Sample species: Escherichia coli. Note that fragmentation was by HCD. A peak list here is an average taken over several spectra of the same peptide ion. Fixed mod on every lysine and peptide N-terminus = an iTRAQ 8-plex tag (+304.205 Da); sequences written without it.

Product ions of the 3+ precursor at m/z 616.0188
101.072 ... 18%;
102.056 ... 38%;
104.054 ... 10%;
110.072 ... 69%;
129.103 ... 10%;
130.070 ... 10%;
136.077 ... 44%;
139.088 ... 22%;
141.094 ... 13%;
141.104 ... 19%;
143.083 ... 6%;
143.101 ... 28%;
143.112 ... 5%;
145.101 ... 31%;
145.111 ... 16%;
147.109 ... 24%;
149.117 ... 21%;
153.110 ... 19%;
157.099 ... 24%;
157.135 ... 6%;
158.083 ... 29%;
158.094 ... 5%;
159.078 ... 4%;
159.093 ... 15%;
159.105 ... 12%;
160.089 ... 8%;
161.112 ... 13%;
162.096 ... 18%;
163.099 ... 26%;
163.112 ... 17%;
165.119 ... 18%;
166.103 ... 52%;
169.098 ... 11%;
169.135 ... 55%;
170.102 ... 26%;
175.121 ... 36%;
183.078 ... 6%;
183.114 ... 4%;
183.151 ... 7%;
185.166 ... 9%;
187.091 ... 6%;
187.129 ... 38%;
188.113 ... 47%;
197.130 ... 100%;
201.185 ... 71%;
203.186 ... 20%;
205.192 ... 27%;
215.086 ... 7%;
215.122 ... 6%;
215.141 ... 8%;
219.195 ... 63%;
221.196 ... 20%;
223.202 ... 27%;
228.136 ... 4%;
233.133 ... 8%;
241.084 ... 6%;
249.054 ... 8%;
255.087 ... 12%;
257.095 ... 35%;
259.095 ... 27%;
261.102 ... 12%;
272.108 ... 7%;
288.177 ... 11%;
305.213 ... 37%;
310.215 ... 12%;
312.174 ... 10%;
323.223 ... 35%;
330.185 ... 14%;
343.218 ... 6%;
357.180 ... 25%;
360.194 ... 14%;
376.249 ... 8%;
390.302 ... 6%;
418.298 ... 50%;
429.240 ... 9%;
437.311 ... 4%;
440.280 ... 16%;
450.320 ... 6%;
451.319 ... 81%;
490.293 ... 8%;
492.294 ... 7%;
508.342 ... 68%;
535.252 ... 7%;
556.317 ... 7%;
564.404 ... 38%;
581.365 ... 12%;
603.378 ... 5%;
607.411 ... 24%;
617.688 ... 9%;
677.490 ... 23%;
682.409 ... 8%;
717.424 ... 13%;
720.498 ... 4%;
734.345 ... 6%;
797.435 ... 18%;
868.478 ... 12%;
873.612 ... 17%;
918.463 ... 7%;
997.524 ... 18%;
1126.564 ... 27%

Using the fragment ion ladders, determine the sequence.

From precursor m/z 616.0188 and charge 3+, the neutral mass comes to 1845.035 Da.

y series, read from the C-terminus, beginning at water plus a proton (19.018):
y1 451.319: +432.301 = K(+304.21)
y2 508.342: +57.023 = G
y3 607.411: +99.069 = V
y4 720.498: +113.087 = L/I
MH+ - last y ion: 1125.54 = a stretch of undetermined residues

In the b series, reading runs from the N-terminus and begins at a proton (1.007):
b1 418.298: +417.291 = L/I with the terminal +304.21
b2 581.365: +163.067 = Y
b3 682.409: +101.044 = T
b4 797.435: +115.026 = possibly D
b5 868.478: +71.043 = A
b6 997.524: +129.046 = E
b7 1126.564: +129.040 = E

That gives LYT[gap 115.026]AEELVGK; these steps do not settle the rest. Read L as L or I.

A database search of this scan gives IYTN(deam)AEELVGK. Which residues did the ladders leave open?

115.026 = N(deam) (calculated 115.027)
Whole peptide: calculated 1845.035 Da, measured 1845.035.

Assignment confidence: very strong, 99%
Ions assigned: y1 at 451.32, y2 at 508.34, b1 at 418.30, imm Y at 136.08, imm E at 102.06, whole tag at 305.21, b7 at 1126.56, y3 at 607.41, b6 at 997.52, b4 at 797.44, b2 at 581.37, b5 at 868.48, b3 at 682.41, a1 at 390.30, y4 at 720.50